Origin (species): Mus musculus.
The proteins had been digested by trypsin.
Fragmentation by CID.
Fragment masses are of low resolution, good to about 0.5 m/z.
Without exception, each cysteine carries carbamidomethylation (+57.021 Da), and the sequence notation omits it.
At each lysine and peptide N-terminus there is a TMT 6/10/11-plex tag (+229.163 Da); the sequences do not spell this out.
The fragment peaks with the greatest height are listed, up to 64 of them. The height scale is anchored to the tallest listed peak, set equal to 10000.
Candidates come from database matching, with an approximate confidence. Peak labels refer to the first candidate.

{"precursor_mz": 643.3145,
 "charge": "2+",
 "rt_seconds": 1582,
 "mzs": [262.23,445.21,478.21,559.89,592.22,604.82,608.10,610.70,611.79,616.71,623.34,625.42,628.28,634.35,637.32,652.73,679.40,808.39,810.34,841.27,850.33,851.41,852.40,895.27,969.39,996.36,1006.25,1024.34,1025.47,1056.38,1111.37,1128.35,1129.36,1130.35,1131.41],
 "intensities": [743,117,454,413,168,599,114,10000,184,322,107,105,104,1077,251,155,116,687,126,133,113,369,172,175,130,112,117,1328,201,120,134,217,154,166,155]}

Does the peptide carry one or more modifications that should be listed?
No, none.

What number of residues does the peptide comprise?
9 residues.

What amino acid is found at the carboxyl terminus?
It is arginine (R).

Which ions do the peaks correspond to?
262.23: y2
478.21: y4
634.35: parent-H2O^2
808.39: b5
1024.34: b7
1025.47: b7 M+1

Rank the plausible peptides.
SQFSESESR (prob. 99%)